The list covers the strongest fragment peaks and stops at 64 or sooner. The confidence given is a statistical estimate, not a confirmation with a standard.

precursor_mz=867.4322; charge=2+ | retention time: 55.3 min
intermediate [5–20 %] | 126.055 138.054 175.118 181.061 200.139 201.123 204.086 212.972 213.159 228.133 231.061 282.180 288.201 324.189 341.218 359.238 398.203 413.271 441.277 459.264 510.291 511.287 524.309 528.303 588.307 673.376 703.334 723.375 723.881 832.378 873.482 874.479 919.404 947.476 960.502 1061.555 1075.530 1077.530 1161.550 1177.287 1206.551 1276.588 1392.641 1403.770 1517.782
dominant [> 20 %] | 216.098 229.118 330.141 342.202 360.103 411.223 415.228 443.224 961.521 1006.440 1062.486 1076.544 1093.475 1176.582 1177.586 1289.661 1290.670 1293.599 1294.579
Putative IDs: {"VELVSISSSEDEGNLR": 0.99}
Elemental formula: C71H120N20O30
Calculated monoisotopic mass: 1732.8479 Da
Precursor mass error: +1.1 ppm
Intensity explained: 31%
Cleavages seen: 13 of 15
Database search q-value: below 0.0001
Organism: Bos taurus
Order taken from the database: V1-E2, G13-N14
Interpreted peaks:
175.118 y1
201.123 a2
229.118 b2
288.201 y2
324.189 b3-H2O
342.202 b3
441.277 b4
459.264 y4
510.291 b5-H2O
528.303 b5
588.307 y5
703.334 y6
832.378 y7
919.404 y8
1006.440 y9
1093.475 y10
1206.551 y11
1293.599 y12
1392.641 y13
Apparently also in the isolation window: SQNIITDSSLNAEAIR, 2+, precursor 866.45. Ions: b2 216.098, b3 330.141, y3 359.238, b4 443.224, y8 873.482, y9 960.502, y10 1075.530, y11 1176.582, y12 1289.661

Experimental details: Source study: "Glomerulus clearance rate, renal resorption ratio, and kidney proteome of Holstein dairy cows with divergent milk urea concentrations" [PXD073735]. The origin of the sample is Bos taurus. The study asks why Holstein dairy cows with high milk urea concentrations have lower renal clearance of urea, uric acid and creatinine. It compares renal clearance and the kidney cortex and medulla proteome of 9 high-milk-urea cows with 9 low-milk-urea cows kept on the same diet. Sample details: strain: German Holstein; material: kidney cortex and medulla; medium: total mixed ration, 15% crude protein. The digestion used trypsin. Data were collected on Q Exactive HF.